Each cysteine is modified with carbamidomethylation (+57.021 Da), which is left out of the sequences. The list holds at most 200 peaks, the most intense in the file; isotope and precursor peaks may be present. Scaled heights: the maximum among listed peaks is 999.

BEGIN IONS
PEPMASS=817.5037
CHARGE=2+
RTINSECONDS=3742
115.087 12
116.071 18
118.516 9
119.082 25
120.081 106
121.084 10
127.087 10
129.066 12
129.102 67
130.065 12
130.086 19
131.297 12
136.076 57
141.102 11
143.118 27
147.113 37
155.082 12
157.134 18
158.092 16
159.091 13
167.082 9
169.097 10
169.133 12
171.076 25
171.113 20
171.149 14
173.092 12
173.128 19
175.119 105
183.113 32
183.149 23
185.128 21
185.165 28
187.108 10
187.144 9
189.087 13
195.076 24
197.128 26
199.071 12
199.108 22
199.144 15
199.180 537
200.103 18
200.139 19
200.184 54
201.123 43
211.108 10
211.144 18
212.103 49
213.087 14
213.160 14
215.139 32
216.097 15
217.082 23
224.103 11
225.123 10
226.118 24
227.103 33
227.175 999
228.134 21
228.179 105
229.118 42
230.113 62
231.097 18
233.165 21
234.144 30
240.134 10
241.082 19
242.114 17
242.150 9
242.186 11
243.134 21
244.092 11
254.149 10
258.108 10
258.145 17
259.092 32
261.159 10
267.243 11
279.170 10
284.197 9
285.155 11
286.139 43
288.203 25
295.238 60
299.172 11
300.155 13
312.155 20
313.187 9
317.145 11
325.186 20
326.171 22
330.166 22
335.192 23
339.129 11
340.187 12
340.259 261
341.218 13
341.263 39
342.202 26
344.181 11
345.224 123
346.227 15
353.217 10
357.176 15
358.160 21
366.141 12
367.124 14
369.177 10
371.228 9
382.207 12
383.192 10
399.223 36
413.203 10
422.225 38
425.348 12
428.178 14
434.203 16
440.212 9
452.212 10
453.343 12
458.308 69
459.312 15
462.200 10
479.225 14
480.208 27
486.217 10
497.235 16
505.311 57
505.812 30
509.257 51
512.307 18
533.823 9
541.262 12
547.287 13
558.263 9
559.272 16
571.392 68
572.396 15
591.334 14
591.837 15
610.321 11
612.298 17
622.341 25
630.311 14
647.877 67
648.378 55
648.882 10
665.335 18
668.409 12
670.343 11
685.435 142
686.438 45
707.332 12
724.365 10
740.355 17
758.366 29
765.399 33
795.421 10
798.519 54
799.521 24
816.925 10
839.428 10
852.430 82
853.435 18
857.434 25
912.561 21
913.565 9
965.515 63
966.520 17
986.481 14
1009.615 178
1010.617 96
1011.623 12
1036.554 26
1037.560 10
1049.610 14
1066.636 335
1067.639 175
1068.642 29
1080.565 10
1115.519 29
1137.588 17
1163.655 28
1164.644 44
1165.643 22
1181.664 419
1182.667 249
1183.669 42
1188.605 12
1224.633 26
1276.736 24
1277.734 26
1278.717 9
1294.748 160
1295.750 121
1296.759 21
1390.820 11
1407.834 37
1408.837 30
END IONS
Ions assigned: 175.119 [y1] | 288.203 [y2] | 345.224 [y3] | 458.308 [y4] | 571.392 [y5] | 685.435 [y6] | 798.519 [y7] | 912.561 [y8] | 1009.615 [y9] | 505.311 [y9 2+] | 1066.636 [y10] | 533.823 [y10 2+] | 1181.664 [y11] | 591.334 [y11 2+] | 1294.748 [y12] | 647.877 [y12 2+] | 1407.834 [y13] | 227.175 [b2] | 340.259 [b3] | 453.343 [b4] | 158.092 [y1-NH3] | 668.409 [y6-NH3] | 1049.610 [y10-NH3] | 1164.644 [y11-NH3] | 199.180 [a2] | 425.348 [a4] | 127.087 [int(GP-CO)] | 143.118 [int(LG-CO)] | 155.082 [int(GP)] | 171.113 [int(LG)] | 200.139 [int(NL-CO)] | 201.123 [int(LN[Deamidated]-CO)] | 212.103 [int(PN)] | 228.134 [int(NL)] | 229.118 [int(LN[Deamidated])] | 284.197 [int(LLG)] | 286.139 [int(LN[Deamidated]G)] | 325.186 [int(PNL)] | 341.218 [int(LNL)] | 342.202 [int(ILN[Deamidated])] | 382.207 [int(GPNL)] | 383.192 [int(LN[Deamidated]GP)] | 399.223 [int(ILN[Deamidated]G)] | 200.184 [a2 isotope] | 228.179 [b2 isotope] | 341.263 [b3 isotope] | 346.227 [y3 isotope] | 459.312 [y4 isotope] | 505.812 [y9 2+ isotope] | 572.396 [y5 isotope] | 591.837 [y11 2+ isotope] | 648.378 [y12 2+ isotope] | 648.882 [y12 2+ 2nd isotope] | 686.438 [y6 isotope] | 799.521 [y7 isotope] | 913.565 [y8 isotope] | 1010.617 [y9 isotope] | 1011.623 [y9 2nd isotope] | 1067.639 [y10 isotope] | 1068.642 [y10 2nd isotope] | 1165.643 [y11-NH3 isotope] | 1182.667 [y11 isotope] | 1183.669 [y11 2nd isotope] | 1295.750 [y12 isotope] | 1296.759 [y12 2nd isotope] | 1408.837 [y13 isotope]
Assignment: ILILN[Deamidated]GPNLNLLGLR, probability 0.99
Modified residues: deamidation on N5 | Molecular formula: C75H132N20O20 | Theoretical neutral mass: 1632.9927 Da | Backbone bonds with an ion: 13 of 14 | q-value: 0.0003 | Organism: Aliivibrio salmonicida

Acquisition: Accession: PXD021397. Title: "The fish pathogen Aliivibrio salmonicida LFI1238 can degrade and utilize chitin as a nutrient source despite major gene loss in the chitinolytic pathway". The sample was obtained from Aliivibrio salmonicida LFI1238. Recorded for this sample: strain: LFI1238; medium: minimal medium with 1% beta-chitin as sole carbon source; time: mid-exponential phase. Digestion was done with trypsin. Fragment spectra were generated by HCD and measured on Q Exactive.